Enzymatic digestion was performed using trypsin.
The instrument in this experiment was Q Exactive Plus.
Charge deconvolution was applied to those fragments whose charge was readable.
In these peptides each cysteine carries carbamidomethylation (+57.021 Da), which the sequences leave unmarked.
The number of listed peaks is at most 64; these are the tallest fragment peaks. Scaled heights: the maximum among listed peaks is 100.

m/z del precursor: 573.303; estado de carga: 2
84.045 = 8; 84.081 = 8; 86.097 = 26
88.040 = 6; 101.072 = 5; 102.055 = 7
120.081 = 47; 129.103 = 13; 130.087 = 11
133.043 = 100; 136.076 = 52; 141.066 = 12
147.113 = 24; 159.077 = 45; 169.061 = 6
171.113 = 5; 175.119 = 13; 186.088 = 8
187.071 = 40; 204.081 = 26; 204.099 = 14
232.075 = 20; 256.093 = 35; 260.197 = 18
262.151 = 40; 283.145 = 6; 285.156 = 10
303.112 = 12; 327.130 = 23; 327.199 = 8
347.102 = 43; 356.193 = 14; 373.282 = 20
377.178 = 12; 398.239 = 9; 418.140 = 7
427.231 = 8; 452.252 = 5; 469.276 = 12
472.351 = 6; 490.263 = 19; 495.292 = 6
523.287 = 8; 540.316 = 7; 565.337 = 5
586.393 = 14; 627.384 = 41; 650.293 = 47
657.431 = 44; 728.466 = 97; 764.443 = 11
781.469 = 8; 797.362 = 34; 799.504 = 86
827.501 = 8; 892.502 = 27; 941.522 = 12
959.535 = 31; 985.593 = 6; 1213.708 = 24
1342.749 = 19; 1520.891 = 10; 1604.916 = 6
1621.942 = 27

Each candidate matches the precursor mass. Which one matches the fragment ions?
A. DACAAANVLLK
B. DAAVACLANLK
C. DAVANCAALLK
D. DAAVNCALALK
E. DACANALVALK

Best fit: A
A count of matched b and y ions gives 12 for A, 4 for B, 5 for C, 4 for D and 8 for E.

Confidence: near certain, 99%
Peak labels: 147.113 (y(1)+); 260.197 (y(2)+); 373.282 (y(3)+); 472.351 (y(4)+); 586.393 (y(5)+); 657.431 (y(6)+); 728.466 (y(7)+); 799.504 (y(8)+); 959.535 (y(9)+); 187.071 (b(2)+); 347.102 (b(3)+); 418.140 (b(4)+); 129.103 (y(1)-H2O+); 130.087 (y(1)-NH3+); 169.061 (b(2)-H2O+); 88.040 (a(1)+); 159.077 (a(2)+); 285.156 (int(ANV)); 303.112 (int(ACA)); 356.193 (int(AANV)); 398.239 (int(ANVL)); 84.081 (Imm-K-NH3); 86.097 (Imm-L/I); 133.043 (Imm-C(cam))